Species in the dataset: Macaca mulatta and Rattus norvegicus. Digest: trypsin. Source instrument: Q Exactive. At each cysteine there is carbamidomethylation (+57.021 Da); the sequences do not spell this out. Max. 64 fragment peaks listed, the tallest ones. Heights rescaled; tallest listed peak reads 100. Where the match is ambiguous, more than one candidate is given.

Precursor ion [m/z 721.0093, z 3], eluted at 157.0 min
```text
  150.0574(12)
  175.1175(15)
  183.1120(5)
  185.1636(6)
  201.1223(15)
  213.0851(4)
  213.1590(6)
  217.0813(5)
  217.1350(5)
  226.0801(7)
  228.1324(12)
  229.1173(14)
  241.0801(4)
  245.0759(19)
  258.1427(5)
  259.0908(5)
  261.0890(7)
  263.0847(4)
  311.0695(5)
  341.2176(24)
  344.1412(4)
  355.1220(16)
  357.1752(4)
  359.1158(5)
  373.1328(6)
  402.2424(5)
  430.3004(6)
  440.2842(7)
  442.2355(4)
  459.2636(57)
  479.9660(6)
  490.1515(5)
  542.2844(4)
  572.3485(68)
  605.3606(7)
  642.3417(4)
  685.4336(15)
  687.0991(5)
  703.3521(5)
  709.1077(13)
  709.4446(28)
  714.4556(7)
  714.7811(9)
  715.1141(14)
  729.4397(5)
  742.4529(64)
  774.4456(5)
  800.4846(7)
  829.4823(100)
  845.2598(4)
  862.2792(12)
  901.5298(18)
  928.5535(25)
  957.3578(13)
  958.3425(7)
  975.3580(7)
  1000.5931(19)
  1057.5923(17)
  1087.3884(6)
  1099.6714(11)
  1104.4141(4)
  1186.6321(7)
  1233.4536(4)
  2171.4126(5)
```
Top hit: ENEMDENLEQ(+0.98)VSGIIGNLR, probability 99%
Elemental formula: C88H145N25O36S
Monoisotopic mass: 2160.0005 Da
Share of listed intensity explained: 71%
Bonds covered: 12 of 18
Measured neutral mass: 2160.006 Da
Residues the ladder does not order: E1-E3, M4-N7, N17-L18
Assignments: 175.1175 -> y(1) | 201.1223 -> Q(+0.98)V-CO internal | 217.0813 -> DE-CO internal | 226.0801 -> b(2)-H2O | 228.1324 -> NL internal | 229.1173 -> Q(+0.98)V internal | 241.0801 -> EQ(+0.98)-H2O internal | 245.0759 -> DE internal | 258.1427 -> SGI internal | 259.0908 -> EQ(+0.98) internal | 261.0890 -> EM internal | 341.2176 -> GIIG internal | 355.1220 -> b(3)-H2O | 357.1752 -> ENL internal | 359.1158 -> DEN internal | 373.1328 -> b(3) | 402.2424 -> y(3) | 442.2355 -> y(4)-NH3 | 459.2636 -> y(4) | 572.3485 -> y(5) | 685.4336 -> y(6) | 742.4529 -> y(7) | 829.4823 -> y(8) | 845.2598 -> b(7)-NH3 | 862.2792 -> b(7) | 928.5535 -> y(9) | 957.3578 -> b(8)-H2O | 958.3425 -> b(8)-NH3 | 975.3580 -> b(8) | 1057.5923 -> y(10) | 1087.3884 -> b(9)-NH3 | 1104.4141 -> b(9) | 1186.6321 -> y(11) | 1233.4536 -> b(10)